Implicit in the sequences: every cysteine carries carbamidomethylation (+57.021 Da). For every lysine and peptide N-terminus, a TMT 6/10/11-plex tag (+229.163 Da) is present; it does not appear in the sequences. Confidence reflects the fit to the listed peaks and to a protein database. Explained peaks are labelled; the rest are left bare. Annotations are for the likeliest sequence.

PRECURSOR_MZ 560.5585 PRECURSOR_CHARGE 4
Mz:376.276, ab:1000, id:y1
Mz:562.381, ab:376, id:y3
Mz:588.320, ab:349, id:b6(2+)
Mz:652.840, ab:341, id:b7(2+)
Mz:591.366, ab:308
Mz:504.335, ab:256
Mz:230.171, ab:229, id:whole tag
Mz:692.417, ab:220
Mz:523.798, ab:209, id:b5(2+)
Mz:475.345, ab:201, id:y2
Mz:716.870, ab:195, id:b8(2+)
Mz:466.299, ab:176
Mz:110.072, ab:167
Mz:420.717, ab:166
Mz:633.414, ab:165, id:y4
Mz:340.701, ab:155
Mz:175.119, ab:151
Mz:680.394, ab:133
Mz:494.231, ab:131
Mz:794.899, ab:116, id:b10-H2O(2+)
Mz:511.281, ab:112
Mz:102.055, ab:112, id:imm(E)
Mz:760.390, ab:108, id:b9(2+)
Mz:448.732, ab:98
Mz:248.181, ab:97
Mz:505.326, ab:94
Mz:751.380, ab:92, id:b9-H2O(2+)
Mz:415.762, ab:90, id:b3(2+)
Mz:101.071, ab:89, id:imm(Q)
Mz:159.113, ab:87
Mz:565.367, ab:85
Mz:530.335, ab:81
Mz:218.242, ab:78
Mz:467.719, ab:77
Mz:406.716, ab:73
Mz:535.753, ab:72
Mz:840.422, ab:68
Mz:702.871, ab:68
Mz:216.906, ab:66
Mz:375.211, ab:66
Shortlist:
- NEKSEEEQSSASVK (prob. 99%)
Modifications: only the fixed ones; Chemical formula: C85[13C]12H162N21[15N]3O35; Calculated mass: 2238.1948 Da; Precursor mass error: +4.5 ppm; Cleavages seen: 10 of 13; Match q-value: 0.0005; Taxon: Rattus norvegicus; Order not shown by the fragments: N1-K3, S4-E5
Likely also present: VHVDCM[+15.9949]TSQK, charge 3, m/z 560.29; its peaks: 466.299 b2, 504.335 y2, 565.367 b3, 591.366 y3, 680.394 b4, 692.417 y4, 840.422 b5

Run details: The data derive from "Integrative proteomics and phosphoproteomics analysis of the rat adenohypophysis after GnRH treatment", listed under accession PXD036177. The analysed material came from Rattus norvegicus. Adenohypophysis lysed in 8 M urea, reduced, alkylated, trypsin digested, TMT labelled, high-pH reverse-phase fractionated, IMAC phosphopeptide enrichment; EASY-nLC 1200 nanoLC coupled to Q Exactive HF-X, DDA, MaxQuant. Sample conditions: material: adenohypophysis; multiplexed conditions: negative control and GnRH (gonadorelin) treated. Digestion enzyme: trypsin. Fragmentation mode: HCD.